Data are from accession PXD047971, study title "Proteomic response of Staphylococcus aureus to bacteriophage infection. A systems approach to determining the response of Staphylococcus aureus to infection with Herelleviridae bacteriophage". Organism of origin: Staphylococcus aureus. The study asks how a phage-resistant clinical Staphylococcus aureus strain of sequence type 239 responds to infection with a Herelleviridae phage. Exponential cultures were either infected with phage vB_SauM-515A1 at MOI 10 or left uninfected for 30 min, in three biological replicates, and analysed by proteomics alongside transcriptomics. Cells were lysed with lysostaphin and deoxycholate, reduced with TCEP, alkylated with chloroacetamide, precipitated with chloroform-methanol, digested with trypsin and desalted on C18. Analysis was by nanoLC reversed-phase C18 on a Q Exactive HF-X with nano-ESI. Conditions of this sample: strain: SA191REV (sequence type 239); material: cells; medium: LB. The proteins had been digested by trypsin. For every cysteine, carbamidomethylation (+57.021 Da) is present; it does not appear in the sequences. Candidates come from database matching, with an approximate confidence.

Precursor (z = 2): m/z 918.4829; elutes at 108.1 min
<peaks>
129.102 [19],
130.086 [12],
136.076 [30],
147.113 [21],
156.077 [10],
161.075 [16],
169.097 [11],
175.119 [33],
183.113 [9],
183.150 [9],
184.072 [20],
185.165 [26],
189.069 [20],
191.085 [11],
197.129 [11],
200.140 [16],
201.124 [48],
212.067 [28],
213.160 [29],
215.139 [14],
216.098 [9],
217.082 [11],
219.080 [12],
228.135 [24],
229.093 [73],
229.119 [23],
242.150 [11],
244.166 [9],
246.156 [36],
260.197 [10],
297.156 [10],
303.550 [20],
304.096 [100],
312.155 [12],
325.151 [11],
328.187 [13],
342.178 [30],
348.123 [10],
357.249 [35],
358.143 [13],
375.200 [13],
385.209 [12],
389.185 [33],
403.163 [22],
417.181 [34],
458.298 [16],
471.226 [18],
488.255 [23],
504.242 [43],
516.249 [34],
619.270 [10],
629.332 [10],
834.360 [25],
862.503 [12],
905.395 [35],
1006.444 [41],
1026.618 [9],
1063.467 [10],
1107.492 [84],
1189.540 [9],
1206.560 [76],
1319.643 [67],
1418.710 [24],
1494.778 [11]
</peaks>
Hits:
1) NNIFEDIQGYALTPLK	0.90
Mods: none; Formula: C84H130N20O26; Theoretical neutral mass: 1834.9465 Da; Mass error: +2.6 ppm; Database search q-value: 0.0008; Neutral mass: 1834.951 Da
Peak annotations: 129.10 y1-H2O+ | 130.09 y1-NH3+ | 136.08 immonium Y | 147.11 y1+ | 212.07 b2-NH3+ | 229.09 b2+ | 260.20 y2+ | 325.15 b3-NH3+ | 342.18 b3+ | 357.25 y3+ | 458.30 y4+ | 862.50 y8+ | 1494.78 y13+
Likely interfering peptide: GMDIVIVTTANTDEEAR (2+), giving 175.12 y1+ | 189.07 b2+ | 246.16 y2+ | 304.10 b3+ | 375.20 y3+ | 417.18 b4+ | 504.24 y4+ | 516.25 b5+ | 619.27 y5+ | 629.33 b6+ | 834.36 y7+ | 905.40 y8+ | 1006.44 y9+ | 1107.49 y10+ | 1206.56 y11+ | 1319.64 y12+ | 1418.71 y13+